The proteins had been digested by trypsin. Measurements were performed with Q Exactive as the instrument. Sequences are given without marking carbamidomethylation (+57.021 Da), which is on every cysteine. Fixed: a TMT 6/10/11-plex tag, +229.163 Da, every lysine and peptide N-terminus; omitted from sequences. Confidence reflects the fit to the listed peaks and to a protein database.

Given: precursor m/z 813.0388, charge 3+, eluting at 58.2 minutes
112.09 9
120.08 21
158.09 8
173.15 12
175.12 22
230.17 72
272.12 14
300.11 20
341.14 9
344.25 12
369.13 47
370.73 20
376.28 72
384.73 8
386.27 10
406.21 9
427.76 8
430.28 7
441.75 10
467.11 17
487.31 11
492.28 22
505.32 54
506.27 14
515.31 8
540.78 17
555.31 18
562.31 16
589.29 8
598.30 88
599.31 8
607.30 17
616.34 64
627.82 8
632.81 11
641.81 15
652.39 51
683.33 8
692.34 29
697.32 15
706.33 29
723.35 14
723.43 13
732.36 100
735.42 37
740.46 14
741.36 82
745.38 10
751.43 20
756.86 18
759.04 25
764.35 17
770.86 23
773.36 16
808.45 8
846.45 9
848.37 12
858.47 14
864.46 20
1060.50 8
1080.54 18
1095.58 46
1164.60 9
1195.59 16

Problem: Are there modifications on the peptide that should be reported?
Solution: Yes, report phosphorylation on S9 and oxidation on M14.

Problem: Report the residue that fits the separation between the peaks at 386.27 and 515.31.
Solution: The residue mass of glutamate (E) is 129.04, which matches the gap of 129.04.

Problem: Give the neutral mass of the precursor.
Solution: With 1.00728 as the proton mass, (m/z − 1.00728) × 3 = 2436.095 Da.

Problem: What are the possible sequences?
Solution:
* REGPVGGES[Phospho]DSEEM[Oxidation]FEK, probability 0.95

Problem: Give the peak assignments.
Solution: b10-98^2 at 598.30; y1 at 376.28; tag ion at 230.17; y2 at 505.32; y3 at 652.39; y4-64 at 735.42; b12-98^2 at 706.33; b13-98^2 at 770.86; imm F at 120.08; b5-17 at 751.43; y5-64 at 864.46; b3-17 at 555.31; y7-64 at 1080.54; b9-98^2 at 540.78; b10-98 at 1195.59; b11-98^2 at 641.81; b8^2 at 506.27; y2-18 at 487.31; b1 at 386.27; b7^2 at 441.75; imm R-17 at 112.09; b5^2 at 384.73; b2 at 515.31; b6-17 at 808.45

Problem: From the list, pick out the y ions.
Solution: y1, y2 and y3.

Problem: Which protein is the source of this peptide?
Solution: Microtubule cross-linking factor 1 (MTCL1, Q9Y4B5), residues 768 to 784.